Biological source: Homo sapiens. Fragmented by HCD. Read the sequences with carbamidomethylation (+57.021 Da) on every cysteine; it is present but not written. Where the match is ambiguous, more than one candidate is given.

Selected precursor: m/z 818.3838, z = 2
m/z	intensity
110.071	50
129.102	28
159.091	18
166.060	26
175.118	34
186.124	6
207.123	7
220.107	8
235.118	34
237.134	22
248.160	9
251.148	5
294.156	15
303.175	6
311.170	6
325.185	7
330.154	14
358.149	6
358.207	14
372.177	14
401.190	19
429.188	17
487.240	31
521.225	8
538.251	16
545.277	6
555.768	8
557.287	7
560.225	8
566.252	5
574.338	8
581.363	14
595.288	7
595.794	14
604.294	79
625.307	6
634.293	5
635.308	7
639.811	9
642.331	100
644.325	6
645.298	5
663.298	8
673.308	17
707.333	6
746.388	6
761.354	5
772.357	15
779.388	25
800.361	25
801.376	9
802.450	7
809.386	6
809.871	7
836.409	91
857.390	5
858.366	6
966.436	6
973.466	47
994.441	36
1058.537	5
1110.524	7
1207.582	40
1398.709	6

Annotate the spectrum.
642.331 → y7
836.409 → y9
604.294 → y12++
110.071 → immonium H
973.466 → y10
1207.582 → y12
994.441 → b10
175.118 → y1
235.118 → internal PH
487.240 → y10++
800.361 → b8
779.388 → y8
401.190 → a5
159.091 → immonium W
429.188 → b5
772.357 → a8
330.154 → a4
372.177 → internal PHH
639.811 → y13++
555.768 → y11++
663.298 → b7
809.871 → parent-NH3++
207.123 → internal PH-CO
1110.524 → y11
625.307 → y7-NH3
809.386 → parent-H2O++
966.436 → a10
358.149 → b4
545.277 → y6
303.175 → y3
761.354 → y15++

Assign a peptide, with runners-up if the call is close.
GGGWAPHHGHPGGQAGR, probability 99%

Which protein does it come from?
Transcription factor Gibbin (AHDC1, Q5TGY3), residues 773 to 789.

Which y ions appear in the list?
y1, y3, y6, y7, y8, y9, y10, y11, y12, y13 and y15.

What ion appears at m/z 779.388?
For m/z 779.388, the assignment is y8: the last 8 residues (HPGGQAGR), charge 1+.

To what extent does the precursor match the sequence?
Expected m/z 818.3854; deviation -2.0 ppm.